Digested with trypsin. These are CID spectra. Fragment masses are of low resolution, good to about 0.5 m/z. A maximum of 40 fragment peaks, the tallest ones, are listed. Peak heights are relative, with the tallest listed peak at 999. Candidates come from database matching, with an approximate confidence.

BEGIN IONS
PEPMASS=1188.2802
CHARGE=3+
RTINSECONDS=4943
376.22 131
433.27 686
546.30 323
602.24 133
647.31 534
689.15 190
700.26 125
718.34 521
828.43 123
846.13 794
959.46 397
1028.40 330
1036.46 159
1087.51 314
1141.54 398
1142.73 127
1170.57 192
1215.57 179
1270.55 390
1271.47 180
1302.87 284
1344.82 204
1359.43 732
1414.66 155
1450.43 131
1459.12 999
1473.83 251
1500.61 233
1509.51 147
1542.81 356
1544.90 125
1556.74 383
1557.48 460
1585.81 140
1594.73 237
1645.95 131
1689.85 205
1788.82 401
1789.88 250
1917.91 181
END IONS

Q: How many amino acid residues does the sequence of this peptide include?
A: 28 residues in total.

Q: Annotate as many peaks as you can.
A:
y1 +K(+229.16): 376.22
y2 +G: 433.27
y3 +L: 546.30
y4 +T: 647.31
y5 +A: 718.34
y8 +QLQ: 1087.51
y9 +Q: 1215.57
y10 +E: 1344.82
y11 +E: 1473.83
y12 +A: 1544.90
y13 +T: 1645.95
b3 +(+229.16)-ENE: 602.24
b4 +S: 689.15
b7 +PEI: 1028.40
b8 +L: 1141.54
b9 +E: 1270.55
b11 +GS: 1414.66
b12 +Q: 1542.81
b13 +F: 1689.85
b14 +V: 1788.82
b15 +E: 1917.91
b21++: 1302.87
b22++ +L: 1359.43
b24++ +QA: 1459.12
b25++ +T: 1509.51
b27++ +LG: 1594.73
y5-H2O: 700.26
y6-H2O: 828.43
b17-H2O++: 1036.46
b26-H2O++: 1556.74
y7 or b15++: 959.46
b25-H2O++ or b25-NH3++: 1500.61
b8 13C: 1142.73
b9 13C: 1271.47
b14 13C: 1789.88

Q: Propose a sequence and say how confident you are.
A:
* (+229.16)-ENESPEILEGSQFVETAEEQQLQATLGK(+229.16)	very strong

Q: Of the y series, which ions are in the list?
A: y1, y2, y3, y4, y5, y8, y9, y10, y11, y12 and y13.

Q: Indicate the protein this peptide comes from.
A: Glutamate-rich protein 5 (ERICH5, Q6P6B1), residues 224 to 251.